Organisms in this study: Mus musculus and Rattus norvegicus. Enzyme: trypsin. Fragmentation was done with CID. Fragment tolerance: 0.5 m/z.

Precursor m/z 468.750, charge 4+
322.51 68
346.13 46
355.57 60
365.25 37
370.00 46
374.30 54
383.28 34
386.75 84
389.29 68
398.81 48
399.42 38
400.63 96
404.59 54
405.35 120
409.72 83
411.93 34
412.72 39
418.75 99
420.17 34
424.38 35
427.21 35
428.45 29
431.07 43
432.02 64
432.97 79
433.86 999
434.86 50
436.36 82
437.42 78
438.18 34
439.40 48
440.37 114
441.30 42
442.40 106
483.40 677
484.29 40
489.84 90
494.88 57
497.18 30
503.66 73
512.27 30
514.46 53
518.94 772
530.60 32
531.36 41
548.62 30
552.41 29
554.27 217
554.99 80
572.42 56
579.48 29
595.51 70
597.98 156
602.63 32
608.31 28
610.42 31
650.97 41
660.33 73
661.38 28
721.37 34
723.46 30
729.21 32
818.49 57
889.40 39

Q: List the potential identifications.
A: EKEAGYSAAVGVGQRPPR - 0.99

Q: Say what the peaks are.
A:
ion	m/z
y8++	433.86
y10++	518.94
y9++	483.40
y11++	554.27
y12++	597.98
y7++	405.35
b8++	418.75

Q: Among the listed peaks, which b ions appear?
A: b8.

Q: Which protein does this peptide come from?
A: IQ motif and SEC7 domain-containing protein 2 (Iqsec2, Q5DU25, Mus musculus), residues 183 to 200 (shared; other genes: 1).

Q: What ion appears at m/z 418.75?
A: mz=418.75; ion=b8++; description=the first 8 residues (EKEAGYSA), charge 2+

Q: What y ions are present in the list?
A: y7, y8, y9, y10, y11 and y12.